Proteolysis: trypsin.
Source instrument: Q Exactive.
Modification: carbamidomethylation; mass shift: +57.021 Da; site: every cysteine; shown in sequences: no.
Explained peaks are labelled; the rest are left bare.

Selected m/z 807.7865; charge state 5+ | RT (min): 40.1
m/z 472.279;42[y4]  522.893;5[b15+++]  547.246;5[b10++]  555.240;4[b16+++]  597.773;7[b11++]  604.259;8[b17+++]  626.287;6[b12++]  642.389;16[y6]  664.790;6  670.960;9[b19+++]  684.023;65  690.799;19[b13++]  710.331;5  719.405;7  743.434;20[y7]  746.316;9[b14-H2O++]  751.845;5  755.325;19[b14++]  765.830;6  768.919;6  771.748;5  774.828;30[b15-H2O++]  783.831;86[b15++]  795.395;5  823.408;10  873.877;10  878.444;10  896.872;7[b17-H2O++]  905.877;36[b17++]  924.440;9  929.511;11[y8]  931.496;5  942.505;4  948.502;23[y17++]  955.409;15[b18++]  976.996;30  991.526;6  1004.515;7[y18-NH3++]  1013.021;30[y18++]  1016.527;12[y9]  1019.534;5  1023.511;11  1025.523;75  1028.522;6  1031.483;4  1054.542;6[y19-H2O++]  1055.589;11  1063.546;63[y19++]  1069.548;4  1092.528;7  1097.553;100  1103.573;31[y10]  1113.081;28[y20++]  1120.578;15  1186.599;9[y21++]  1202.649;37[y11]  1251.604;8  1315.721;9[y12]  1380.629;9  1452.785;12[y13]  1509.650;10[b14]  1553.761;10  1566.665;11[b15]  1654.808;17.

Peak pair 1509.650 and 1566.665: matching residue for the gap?
The gap is 57.015, which matches glycine (G), residue mass 57.021.

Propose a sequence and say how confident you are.
  GKEM(ox)SKAESETGEEGPM(ox)VTESDIQHIVSSWTGIPVEK	confident, 99%